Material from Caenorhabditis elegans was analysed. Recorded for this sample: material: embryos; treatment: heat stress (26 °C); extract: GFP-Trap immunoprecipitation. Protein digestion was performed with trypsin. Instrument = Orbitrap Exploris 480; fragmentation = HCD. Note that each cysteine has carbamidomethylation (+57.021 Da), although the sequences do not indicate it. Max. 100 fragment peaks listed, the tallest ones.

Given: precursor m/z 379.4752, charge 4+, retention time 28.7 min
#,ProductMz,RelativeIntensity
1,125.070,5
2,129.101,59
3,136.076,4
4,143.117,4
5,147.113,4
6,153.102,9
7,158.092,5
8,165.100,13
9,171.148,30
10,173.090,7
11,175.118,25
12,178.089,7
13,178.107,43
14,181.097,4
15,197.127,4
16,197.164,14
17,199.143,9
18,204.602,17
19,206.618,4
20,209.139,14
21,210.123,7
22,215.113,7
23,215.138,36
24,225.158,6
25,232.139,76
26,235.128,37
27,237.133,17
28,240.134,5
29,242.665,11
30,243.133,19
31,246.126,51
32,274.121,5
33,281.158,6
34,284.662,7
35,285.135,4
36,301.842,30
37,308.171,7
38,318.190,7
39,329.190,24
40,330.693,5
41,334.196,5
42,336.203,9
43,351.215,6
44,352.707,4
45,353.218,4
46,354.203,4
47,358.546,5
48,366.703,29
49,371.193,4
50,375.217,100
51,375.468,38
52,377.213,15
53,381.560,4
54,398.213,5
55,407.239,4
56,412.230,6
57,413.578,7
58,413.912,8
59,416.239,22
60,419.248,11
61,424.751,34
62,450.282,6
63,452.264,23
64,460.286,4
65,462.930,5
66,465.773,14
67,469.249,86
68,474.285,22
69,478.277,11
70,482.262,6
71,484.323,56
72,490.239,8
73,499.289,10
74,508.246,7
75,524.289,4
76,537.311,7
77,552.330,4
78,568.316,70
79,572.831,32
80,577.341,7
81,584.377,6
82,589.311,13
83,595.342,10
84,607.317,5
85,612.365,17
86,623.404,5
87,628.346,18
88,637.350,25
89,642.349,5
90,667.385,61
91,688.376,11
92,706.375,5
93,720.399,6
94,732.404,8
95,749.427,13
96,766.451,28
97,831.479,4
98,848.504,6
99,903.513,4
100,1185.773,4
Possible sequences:
1. KLEAGIHVVVGT(-18.01)PGR - 0.90
Mods: dehydration on T12; Formula: C68H115N21O18; Matched intensity: 67%; Protein: Eukaryotic initiation factor 4A (inf-1, P27639); Protein positions: 143-157; Organism: Caenorhabditis elegans; Measured neutral mass: 1513.872 Da; Order taken from the database: none
Marked peaks: 153.102 T(-18.01)P-CO internal; 158.092 y1-NH3; 165.100 y3 2+; 171.148 VV-CO internal; 175.118 y1; 181.097 T(-18.01)P internal; 199.143 VV internal; 206.618 y4 2+; 209.139 HV-CO internal; 215.113 y2-NH3; 215.138 LE-CO internal; 225.158 b2-NH3; 232.139 y2; 235.128 y5 2+; 237.133 HV internal; 240.134 VGT(-18.01) internal; 243.133 LE internal; 284.662 y6 2+; 301.842 y9 3+; 308.171 GIH internal; 329.190 y3; 334.196 y7 2+; 336.203 HVV internal; 353.218 b3-H2O; 354.203 b3-NH3; 358.546 y11 3+; 366.703 b7-NH3 2+; 371.193 LEAG internal; 375.217 b7 2+; 407.239 GIHV internal; 412.230 y4; 416.239 b8-NH3 2+; 424.751 b8 2+; 452.264 y9 2+; 462.930 y14 3+; 465.773 b9-NH3 2+; 469.249 y5; 474.285 b9 2+; 482.262 b5-NH3; 499.289 b5; 537.311 y11 2+; 552.330 b11 2+; 568.316 y6; 572.831 y12 2+; 584.377 a6; 595.342 b6-NH3; 612.365 b6; 628.346 y13-H2O 2+; 637.350 y13 2+; 667.385 y7; 732.404 b7-NH3; 749.427 b7; 766.451 y8; 903.513 y9